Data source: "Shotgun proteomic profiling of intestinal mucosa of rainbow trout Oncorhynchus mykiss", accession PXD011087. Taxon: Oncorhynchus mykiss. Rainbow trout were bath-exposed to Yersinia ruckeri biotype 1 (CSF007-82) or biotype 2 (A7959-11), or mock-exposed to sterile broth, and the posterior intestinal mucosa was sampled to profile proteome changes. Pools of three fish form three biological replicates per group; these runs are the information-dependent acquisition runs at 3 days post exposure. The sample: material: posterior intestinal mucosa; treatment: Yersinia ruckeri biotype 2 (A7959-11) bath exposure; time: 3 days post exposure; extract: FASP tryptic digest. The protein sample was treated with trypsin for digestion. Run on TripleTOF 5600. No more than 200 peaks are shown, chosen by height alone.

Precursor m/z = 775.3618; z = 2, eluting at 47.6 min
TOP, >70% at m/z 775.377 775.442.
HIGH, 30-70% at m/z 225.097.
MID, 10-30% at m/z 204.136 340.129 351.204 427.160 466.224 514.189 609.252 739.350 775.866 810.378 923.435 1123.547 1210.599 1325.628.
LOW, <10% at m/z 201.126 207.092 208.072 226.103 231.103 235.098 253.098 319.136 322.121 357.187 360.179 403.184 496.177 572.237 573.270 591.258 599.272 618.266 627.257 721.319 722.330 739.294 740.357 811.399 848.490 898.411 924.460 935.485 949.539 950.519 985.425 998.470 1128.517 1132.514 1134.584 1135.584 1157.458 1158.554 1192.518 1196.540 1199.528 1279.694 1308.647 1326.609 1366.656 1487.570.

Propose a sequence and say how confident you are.
SHDSSLLASADDFGK, secure

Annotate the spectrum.
201.126,int SL
204.136,y2
207.092,b2-H2O
225.097,b2
322.121,b3-H2O
340.129,b3
351.204,y3
403.184,int DSSL
427.160,b4
466.224,y4
496.177,b5-H2O
514.189,b5
591.258,b12-H2O++
609.252,b6-H2O
721.319,y7-H2O
810.378,y8
811.399,b8
898.411,b9
923.435,y9
1123.547,y11
1199.528,b12
1210.599,y12
1325.628,y13

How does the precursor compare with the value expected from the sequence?
The calculated m/z equals 775.3601; accordingly, the error equals +2.2 ppm.